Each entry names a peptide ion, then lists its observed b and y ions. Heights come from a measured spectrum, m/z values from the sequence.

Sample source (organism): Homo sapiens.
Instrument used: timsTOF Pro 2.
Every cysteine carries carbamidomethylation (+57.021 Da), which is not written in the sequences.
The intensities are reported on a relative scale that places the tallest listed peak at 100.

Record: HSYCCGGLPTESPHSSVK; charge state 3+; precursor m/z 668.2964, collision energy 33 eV
(822.266, 100) <b7>
(557.304, 70) <y5>
(327.682, 60) <y6 2+>
(388.162, 58) <b3>
(534.770, 56) <y10 2+>
(654.357, 55) <y6>
(383.126, 45) <b6 2+>
(765.244, 43) <b6>
(420.245, 34) <y4>
(870.432, 33) <y8>
(935.350, 29) <b8>
(1068.532, 29) <y10>
(548.192, 29) <b4>
(591.312, 28) <y11 2+>
(741.389, 27) <y7>
(708.223, 20) <b5>
(792.322, 9) <b14 2+>
(971.479, 5) <y9>
(1238.638, 5) <y12>

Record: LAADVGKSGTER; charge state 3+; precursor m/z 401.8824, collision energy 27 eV
(549.263, 100) <y5>
(734.379, 83) <y7>
(474.741, 48) <y9 2+>
(417.227, 42) <y8 2+>
(510.259, 40) <y10 2+>
(833.448, 40) <y8>
(545.778, 37) <y11 2+>
(339.182, 33) <y6 2+>
(677.358, 33) <y6>
(948.474, 31) <y9>
(405.209, 30) <y3>
(367.693, 29) <y7 2+>
(400.219, 29) <b9 2+>
(527.282, 23) <b6>
(462.231, 8) <y4>

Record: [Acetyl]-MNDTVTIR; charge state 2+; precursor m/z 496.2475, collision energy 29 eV
(389.251, 100) <y3>
(589.367, 83) <y5>
(818.437, 82) <y7>
(704.394, 76) <y6>
(403.128, 35) <b3>
(488.319, 35) <y4>
(288.203, 31) <y2>
(504.176, 18) <b4>
(817.376, 9) <b7>

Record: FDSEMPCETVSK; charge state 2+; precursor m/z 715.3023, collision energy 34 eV
(820.387, 100) <y7>
(479.177, 58) <b4>
(951.427, 28) <y8>
(263.103, 24) <b2>
(1167.502, 23) <y10>
(563.304, 19) <y5>
(1080.470, 15) <y9>
(723.334, 13) <y6>
(610.218, 12) <b5>
(434.261, 12) <y4>
(350.135, 10) <b3>
(1282.529, 2) <y11>

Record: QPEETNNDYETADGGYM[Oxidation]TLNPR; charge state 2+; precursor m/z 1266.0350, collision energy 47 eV
(1139.515, 100) <y10>
(386.215, 85) <y3>
(272.172, 82) <y2>
(1311.600, 73) <y12>
(484.204, 72) <b4>
(967.467, 72) <y8>
(600.346, 71) <y5>
(928.364, 63) <b8>
(910.445, 57) <y7>
(1210.552, 55) <y11>
(499.299, 39) <y4>
(1024.488, 39) <y9>
(747.382, 36) <y6>
(355.161, 30) <b3>
(1440.642, 28) <y13>
(1220.470, 27) <b10>
(813.337, 24) <b7>
(1321.518, 21) <b11>
(1091.428, 11) <b9>

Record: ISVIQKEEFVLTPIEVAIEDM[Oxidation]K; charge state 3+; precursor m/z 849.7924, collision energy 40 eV
(580.797, 100) <y10 2+>
(537.795, 92) <b9 2+>
(1074.583, 90) <b9>
(694.395, 76) <b12 2+>
(821.407, 62) <y7>
(722.339, 58) <y6>
(643.871, 53) <b11 2+>
(651.302, 53) <y5>
(863.985, 51) <b15 2+>
(1160.587, 47) <y10>
(409.175, 46) <y3>
(950.450, 40) <y8>
(1261.634, 38) <y11>
(1286.735, 37) <b11>
(1124.593, 37) <y19 2+>
(538.218, 36) <y4>
(587.329, 36) <b10 2+>
(532.271, 32) <y9 2+>
(927.515, 31) <b8>
(631.321, 30) <y11 2+>
(294.148, 29) <y2>
(669.429, 28) <b6>
(541.334, 26) <b5>
(875.453, 26) <y15 2+>
(798.472, 24) <b7>
(1063.534, 24) <y9>
(1374.719, 24) <y12>
(413.276, 23) <b4>
(1173.651, 23) <b10>
(1217.643, 19) <y21 2+>
(1387.783, 19) <b12>
(300.192, 18) <b3>
(1068.051, 9) <y18 2+>

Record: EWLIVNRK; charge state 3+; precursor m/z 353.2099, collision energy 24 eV
(629.409, 100) <y5>
(516.325, 95) <y4>
(417.257, 43) <y3>
(315.208, 37) <y5 2+>
(316.129, 25) <b2>
(742.493, 20) <y6>
(303.214, 17) <y2>
(429.213, 10) <b3>
(542.297, 7) <b4>

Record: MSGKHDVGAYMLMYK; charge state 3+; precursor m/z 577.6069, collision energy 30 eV
(685.341, 100) <y5>
(589.260, 94) <b11 2+>
(800.387, 78) <y14 2+>
(424.706, 71) <y6 2+>
(656.282, 64) <b6>
(441.217, 55) <y3>
(554.301, 52) <y4>
(1046.472, 52) <b10>
(406.690, 47) <b8 2+>
(523.740, 45) <b10 2+>
(645.802, 43) <b12 2+>
(756.871, 42) <y13 2+>
(442.208, 38) <b9 2+>
(664.312, 33) <y11 2+>
(378.179, 32) <b7 2+>
(812.372, 27) <b8>
(728.360, 25) <y12 2+>
(848.404, 23) <y6>
(310.176, 23) <y2>
(1075.531, 22) <y9>
(1190.558, 20) <y10>
(755.350, 19) <b7>
(541.255, 19) <b5>
(919.442, 17) <y7>
(883.409, 16) <b9>
(976.463, 15) <y8>
(1327.617, 11) <y11>

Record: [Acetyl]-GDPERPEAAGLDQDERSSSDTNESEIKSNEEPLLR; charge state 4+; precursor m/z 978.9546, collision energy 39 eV
(707.880, 100) <y12 2+>
(957.500, 77) <y8>
(498.340, 75) <y4>
(772.402, 75) <y13 2+>
(879.947, 63) <y15 2+>
(479.254, 59) <y8 2+>
(894.395, 59) <b8>
(1358.066, 51) <b25 2+>
(756.425, 47) <y6>
(664.364, 46) <y11 2+>
(483.220, 45) <b9 2+>
(870.468, 42) <y7>
(1077.962, 42) <b20 2+>
(1250.565, 41) <b12>
(1198.679, 41) <y10>
(933.417, 38) <b17 2+>
(597.263, 33) <b5>
(627.382, 33) <y5>
(980.977, 24) <y17 2+>
(1085.595, 21) <y9>

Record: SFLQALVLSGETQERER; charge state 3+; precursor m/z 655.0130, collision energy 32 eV
(744.394, 100) <y13 2+>
(864.966, 63) <y15 2+>
(708.876, 60) <y12 2+>
(546.257, 58) <y9 2+>
(808.424, 51) <y14 2+>
(602.799, 38) <y10 2+>
(304.162, 38) <y2>
(652.334, 32) <y11 2+>
(235.108, 31) <b2>
(409.709, 31) <y6 2+>
(1004.476, 30) <y8>
(818.411, 29) <y6>
(589.305, 29) <y4>
(348.192, 26) <b3>
(460.263, 24) <y3>
(759.440, 22) <b7>
(660.372, 21) <b6>
(547.287, 19) <b5>
(1091.508, 18) <y9>
(476.250, 12) <b4>

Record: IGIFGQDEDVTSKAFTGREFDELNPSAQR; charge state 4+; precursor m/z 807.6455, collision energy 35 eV
(883.926, 100) <y15 2+>
(1077.532, 96) <y19 2+>
(558.299, 91) <y5>
(1399.155, 86) <y25 2+>
(810.392, 85) <y14 2+>
(1249.101, 83) <y22 2+>
(883.933, 71) <b17 2+>
(1335.638, 70) <b24 2+>
(1029.496, 68) <y9>
(303.178, 60) <y2>
(914.469, 58) <y8>
(1027.009, 56) <y18 2+>
(919.445, 46) <y16 2+>
(983.492, 9) <y17 2+>

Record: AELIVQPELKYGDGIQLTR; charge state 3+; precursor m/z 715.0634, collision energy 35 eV
(745.404, 100) <y13 2+>
(915.510, 89) <y16 2+>
(809.433, 73) <y14 2+>
(858.968, 71) <y15 2+>
(859.463, 68) <y8>
(314.171, 64) <b3>
(687.415, 59) <y6>
(1022.527, 47) <y9>
(632.356, 45) <y11 2+>
(427.255, 43) <b4>
(972.052, 40) <y17 2+>
(696.878, 35) <y12 2+>
(389.251, 28) <y3>
(517.309, 25) <y4>
(880.477, 22) <b8>
(526.324, 21) <b5>
(1489.801, 21) <y13>
(802.442, 17) <y7>
(1263.706, 16) <y11>
(1150.621, 4) <y10>

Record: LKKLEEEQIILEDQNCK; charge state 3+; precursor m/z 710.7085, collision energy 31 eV
(793.315, 100) <y6>
(556.322, 81) <b9 2+>
(906.399, 75) <y7>
(499.779, 55) <b8 2+>
(1019.483, 47) <y8>
(664.272, 40) <y5>
(435.750, 38) <b7 2+>
(421.186, 36) <y3>
(549.245, 33) <y4>
(612.864, 29) <b10 2+>
(741.451, 24) <b6>
(695.338, 22) <y11 2+>
(1111.636, 22) <b9>
(870.493, 21) <b7>
(998.552, 19) <b8>
(944.970, 18) <y15 2+>
(453.703, 16) <y7 2+>
(733.927, 15) <b12 2+>
(1132.567, 14) <y9>
(483.365, 14) <b4>
(612.408, 14) <b5>
(566.787, 13) <y9 2+>
(669.406, 13) <b11 2+>
(759.859, 12) <y12 2+>
(307.143, 12) <y2>
(791.440, 12) <b13 2+>
(992.506, 11) <b16 2+>
(912.491, 10) <b15 2+>
(510.245, 9) <y8 2+>
(1224.720, 9) <b10>
(1337.804, 7) <b11>

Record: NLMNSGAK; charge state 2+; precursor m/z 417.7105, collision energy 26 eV
(607.287, 100) <y6>
(362.203, 48) <y4>
(476.246, 47) <y5>
(720.371, 23) <y7>
(275.171, 21) <y3>
(617.271, 19) <b6>
(218.150, 19) <y2>
(359.175, 12) <b3>